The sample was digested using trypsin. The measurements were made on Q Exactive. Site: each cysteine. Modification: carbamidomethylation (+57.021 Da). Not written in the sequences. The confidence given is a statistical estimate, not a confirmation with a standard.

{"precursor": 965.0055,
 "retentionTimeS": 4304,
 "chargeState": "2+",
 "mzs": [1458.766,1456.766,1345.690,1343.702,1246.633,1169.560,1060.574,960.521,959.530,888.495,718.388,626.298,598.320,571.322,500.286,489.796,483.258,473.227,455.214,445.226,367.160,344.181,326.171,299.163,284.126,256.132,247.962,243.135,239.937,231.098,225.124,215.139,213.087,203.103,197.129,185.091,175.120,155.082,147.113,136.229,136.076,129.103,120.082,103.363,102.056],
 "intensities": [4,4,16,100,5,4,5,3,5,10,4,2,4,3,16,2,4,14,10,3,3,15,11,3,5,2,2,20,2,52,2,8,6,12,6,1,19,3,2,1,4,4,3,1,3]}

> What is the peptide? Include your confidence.
TEIELPGETAGLFAPLDR 0.99

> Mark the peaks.
m/z 175.120: y1
m/z 500.286: y4
m/z 571.322: y5
m/z 718.388: y6
m/z 888.495: y8
m/z 959.530: y9
m/z 1060.574: y10
m/z 1246.633: y12
m/z 1343.702: y13
m/z 1456.766: y14
m/z 231.098: b2
m/z 344.181: b3
m/z 473.227: b4
m/z 483.258: y4-NH3
m/z 213.087: b2-H2O
m/z 326.171: b3-H2O
m/z 455.214: b4-H2O
m/z 203.103: a2
m/z 155.082: internal PG
m/z 215.139: internal EI-CO
m/z 225.124: internal EI-H2O
m/z 243.135: internal EI
m/z 284.126: internal PGE
m/z 102.056: imm(E)
m/z 120.082: imm(F)

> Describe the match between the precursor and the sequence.
Theoretical m/z = 965.0018, thus error = +3.8 ppm.

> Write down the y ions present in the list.
y1, y4, y5, y6, y8, y9, y10, y12, y13 and y14.

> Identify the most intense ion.
m/z 1343.702 is assigned as y13, that is, the last 13 residues (PGETAGLFAPLDR), charge 1+.

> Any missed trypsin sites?
There are none.